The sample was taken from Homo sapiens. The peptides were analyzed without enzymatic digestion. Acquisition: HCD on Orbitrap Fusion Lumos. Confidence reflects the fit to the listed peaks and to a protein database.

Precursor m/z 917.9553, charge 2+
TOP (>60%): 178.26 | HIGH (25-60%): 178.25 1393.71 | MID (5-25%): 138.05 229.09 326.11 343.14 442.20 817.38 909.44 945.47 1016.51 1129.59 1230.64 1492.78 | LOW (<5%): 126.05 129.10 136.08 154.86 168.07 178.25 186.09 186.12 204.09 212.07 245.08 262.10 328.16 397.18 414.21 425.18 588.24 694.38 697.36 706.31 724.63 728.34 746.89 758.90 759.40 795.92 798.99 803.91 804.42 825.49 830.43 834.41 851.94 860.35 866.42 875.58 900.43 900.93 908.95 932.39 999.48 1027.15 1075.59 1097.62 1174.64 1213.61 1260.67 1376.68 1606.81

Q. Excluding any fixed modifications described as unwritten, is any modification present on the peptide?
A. None to report.

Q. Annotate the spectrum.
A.
- 262.10: y2+
- 817.38: y7+
- 945.47: y8+
- 1016.51: y9+
- 1129.59: y10+
- 1230.64: y11+
- 1393.71: y12+
- 697.36: y12++
- 1492.78: y13+
- 746.89: y13++
- 1606.81: y14+
- 803.91: y14++
- 229.09: b2+
- 343.14: b3+
- 442.20: b4+
- 706.31: b6+
- 1174.64: b10+
- 694.38: b12++
- 758.90: b13++
- 245.08: y2-NH3+
- 999.48: y9-NH3+
- 1213.61: y11-NH3+
- 1376.68: y12-NH3+
- 212.07: b2-NH3+
- 326.11: b3-NH3+
- 425.18: b4-NH3+
- 588.24: b5-NH3+
- 414.21: a4+
- 908.95: precursor-H2O++
- 909.44: precursor-NH3++
- 186.09: internal-GQ
- 328.16: internal-NNV
- 136.08: imm Y
- 759.40: b13++ isotope
- 804.42: y14++ isotope

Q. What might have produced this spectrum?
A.
#1 NNNVYTIAKRNVEGQD: 99%

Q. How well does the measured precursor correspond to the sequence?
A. Calculated m/z 917.9557 implies an error of -0.5 ppm.

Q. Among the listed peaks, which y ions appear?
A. y2, y7, y8, y9, y10, y11, y12, y13 and y14.